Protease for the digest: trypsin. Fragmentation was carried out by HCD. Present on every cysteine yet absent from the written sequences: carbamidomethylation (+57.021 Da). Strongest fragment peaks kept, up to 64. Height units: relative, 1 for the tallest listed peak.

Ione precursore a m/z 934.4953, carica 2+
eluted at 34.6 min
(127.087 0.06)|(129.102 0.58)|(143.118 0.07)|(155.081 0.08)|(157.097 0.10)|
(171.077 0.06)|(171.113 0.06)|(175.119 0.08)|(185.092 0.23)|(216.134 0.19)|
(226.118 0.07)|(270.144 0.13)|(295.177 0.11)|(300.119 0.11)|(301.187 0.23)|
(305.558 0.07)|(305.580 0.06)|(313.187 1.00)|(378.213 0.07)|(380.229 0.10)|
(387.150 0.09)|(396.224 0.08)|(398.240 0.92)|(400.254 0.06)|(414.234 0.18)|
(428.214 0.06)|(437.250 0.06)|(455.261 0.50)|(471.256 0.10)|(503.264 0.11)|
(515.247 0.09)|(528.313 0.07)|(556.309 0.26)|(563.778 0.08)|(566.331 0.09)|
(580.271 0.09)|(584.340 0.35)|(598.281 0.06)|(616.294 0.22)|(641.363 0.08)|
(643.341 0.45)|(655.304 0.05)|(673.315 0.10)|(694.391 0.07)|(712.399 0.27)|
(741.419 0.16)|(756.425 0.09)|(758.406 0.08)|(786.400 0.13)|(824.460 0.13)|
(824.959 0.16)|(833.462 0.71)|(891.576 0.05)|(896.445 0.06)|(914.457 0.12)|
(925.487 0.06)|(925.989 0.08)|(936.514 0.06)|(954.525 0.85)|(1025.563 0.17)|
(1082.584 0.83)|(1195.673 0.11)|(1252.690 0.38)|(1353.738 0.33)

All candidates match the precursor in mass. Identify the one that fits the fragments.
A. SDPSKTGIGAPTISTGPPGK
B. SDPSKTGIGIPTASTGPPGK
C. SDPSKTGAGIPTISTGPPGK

Selected: A, SDPSKTGIGAPTISTGPPGK.

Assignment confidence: near certain
Fragment assignments: 127.087 = int GP-CO, 129.102 = y1-H2O, 143.118 = int GI-CO, 155.081 = int GP, 157.097 = int PS-CO, 171.113 = int GI, 185.092 = int PS, 216.134 = int SK, 226.118 = int GAP, 270.144 = int APT, 295.177 = int PSK-H2O, 300.119 = b3, 301.187 = y3, 313.187 = int PSK, 380.229 = y4-H2O, 387.150 = b4, 398.240 = y4, 400.254 = int KTGI, 414.234 = int PSKT, 428.214 = int DPSK, 455.261 = y5, 471.256 = int PSKTG, 515.247 = b5, 556.309 = y6, 584.340 = int PSKTGI, 598.281 = b6-H2O, 616.294 = b6, 643.341 = y7, 655.304 = b7-H2O, 673.315 = b7, 741.419 = y16++, 756.425 = y8, 758.406 = a8, 786.400 = b8, 824.460 = y18-H2O++, 824.959 = y18-H2O++ isotope, 833.462 = y18++, 896.445 = b10-H2O, 914.457 = b10, 925.487 = precursor-H2O++, 925.989 = precursor-H2O++ isotope, 936.514 = y10-H2O, 954.525 = y10, 1025.563 = y11, 1082.584 = y12, 1195.673 = y13, 1252.690 = y14, 1353.738 = y15